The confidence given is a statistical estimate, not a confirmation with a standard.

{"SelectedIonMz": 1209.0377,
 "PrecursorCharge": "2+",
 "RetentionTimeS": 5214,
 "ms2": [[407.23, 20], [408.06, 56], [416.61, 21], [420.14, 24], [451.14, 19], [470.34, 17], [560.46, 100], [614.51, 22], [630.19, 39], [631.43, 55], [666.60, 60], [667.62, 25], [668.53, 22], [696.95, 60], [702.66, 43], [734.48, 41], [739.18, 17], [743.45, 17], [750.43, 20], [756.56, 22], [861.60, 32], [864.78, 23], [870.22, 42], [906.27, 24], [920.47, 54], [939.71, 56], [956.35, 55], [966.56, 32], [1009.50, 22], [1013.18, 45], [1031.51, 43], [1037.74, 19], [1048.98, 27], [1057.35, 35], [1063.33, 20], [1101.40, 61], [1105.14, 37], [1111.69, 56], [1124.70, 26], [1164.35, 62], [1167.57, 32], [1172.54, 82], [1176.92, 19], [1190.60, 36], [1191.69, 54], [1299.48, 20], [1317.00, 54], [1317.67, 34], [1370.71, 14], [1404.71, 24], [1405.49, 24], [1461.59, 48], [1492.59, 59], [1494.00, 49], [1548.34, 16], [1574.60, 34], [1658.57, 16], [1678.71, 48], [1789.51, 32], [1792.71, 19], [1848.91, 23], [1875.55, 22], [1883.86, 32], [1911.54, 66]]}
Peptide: NGQAVGTNTIGSSEAC(cam)MLGGM(ox)AM(ox)K, 0.75; NGQAVGTNTIGSSEAC(cam)M(ox)LGGM(ox)AMK, 0.05; NGQAVGTNTIGSSEAC(cam)M(ox)LGGMAM(ox)K, 0.05
The doubt is over which residue is modified.
Labelled peaks for the first candidate: b5 = 470.34 | y13 2+ = 702.66 | y7 = 739.18 | y8 = 870.22 | b10 = 956.35 | y10 = 1101.40 | b14-NH3 or y12-H2O = 1299.48 | y12 = 1317.67 | b15-NH3 = 1370.71 | y13 = 1404.71 | y14 = 1461.59 | y15 = 1574.60 | y16-NH3 = 1658.57 | b17 = 1678.71 | y17 = 1789.51 | b19 = 1848.91

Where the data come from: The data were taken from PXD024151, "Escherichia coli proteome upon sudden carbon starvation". The biological material was derived from Escherichia coli. Proteolysis was carried out with trypsin. For these measurements the instrument was LTQ Orbitrap Elite and fragmentation was done by CID. Fragments were measured at unit resolution, so match them within 0.5 m/z.